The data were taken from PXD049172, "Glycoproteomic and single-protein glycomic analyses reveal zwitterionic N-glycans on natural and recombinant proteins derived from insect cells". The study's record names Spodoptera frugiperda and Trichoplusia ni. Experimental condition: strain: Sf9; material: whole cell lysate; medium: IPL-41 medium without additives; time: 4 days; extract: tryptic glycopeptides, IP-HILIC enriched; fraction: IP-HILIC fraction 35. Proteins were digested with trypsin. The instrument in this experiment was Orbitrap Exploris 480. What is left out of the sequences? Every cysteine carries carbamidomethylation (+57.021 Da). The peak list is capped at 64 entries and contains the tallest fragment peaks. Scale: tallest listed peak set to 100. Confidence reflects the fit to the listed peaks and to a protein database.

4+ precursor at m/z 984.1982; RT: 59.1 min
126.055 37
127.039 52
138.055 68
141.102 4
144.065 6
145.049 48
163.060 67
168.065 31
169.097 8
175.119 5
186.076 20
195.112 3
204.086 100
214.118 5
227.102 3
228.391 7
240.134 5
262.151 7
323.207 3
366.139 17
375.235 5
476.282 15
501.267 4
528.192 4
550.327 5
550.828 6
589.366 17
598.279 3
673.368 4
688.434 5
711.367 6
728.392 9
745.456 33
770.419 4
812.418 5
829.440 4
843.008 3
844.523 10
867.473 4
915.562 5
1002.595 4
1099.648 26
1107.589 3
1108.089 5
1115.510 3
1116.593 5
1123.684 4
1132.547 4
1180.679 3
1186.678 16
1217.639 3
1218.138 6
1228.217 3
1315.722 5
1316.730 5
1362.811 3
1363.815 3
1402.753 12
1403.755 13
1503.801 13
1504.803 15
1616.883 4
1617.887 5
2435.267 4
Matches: unidentified